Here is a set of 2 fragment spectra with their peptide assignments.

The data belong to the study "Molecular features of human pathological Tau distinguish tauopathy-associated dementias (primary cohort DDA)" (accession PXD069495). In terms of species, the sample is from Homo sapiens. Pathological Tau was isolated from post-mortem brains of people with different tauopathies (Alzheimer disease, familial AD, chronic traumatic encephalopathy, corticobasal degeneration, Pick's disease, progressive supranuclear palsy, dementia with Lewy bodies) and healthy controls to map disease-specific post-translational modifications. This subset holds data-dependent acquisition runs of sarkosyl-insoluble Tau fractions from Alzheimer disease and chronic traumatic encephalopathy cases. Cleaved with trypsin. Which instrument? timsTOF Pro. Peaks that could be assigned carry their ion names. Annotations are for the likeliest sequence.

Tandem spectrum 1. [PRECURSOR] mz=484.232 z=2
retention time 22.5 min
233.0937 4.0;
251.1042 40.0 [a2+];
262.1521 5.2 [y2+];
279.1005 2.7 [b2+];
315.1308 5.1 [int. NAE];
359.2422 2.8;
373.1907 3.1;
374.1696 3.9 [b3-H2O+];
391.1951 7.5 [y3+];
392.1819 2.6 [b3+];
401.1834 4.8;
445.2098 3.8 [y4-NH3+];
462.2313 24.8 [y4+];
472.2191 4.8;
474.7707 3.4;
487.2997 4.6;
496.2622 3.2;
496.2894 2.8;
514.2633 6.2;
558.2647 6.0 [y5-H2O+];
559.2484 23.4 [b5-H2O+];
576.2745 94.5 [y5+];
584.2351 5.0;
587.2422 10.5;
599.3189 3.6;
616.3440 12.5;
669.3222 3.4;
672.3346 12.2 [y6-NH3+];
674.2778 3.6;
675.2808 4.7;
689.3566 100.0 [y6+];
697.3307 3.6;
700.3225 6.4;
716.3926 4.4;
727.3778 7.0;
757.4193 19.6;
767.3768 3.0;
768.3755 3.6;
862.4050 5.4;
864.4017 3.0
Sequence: DYLNAESR, 0.99
Monoisotopic mass: 966.4407 Da
Share of listed intensity explained: 70%
Bonds covered: 5 of 7
Precursor neutral mass: 966.449 Da

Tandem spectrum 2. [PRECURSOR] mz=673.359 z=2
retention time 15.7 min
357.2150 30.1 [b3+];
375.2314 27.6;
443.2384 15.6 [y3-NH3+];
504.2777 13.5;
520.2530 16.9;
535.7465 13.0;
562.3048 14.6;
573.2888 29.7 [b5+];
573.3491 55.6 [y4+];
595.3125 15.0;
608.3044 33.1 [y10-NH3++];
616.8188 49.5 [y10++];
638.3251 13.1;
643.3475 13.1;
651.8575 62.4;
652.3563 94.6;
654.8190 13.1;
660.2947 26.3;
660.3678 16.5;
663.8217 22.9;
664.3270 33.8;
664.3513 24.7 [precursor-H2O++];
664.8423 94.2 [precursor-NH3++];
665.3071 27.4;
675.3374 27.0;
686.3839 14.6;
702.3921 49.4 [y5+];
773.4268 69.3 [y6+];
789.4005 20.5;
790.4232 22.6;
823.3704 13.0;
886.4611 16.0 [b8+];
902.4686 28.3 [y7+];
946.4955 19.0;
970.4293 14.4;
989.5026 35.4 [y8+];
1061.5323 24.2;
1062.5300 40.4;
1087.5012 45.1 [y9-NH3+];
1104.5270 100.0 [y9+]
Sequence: LKDSEAELQR[Deamidated]R, 0.90; else LKDSEAELQRR[Deamidated], 0.05
Monoisotopic mass: 1344.6997 Da
Share of listed intensity explained: 52%
Bonds covered: 8 of 10
Precursor neutral mass: 1344.703 Da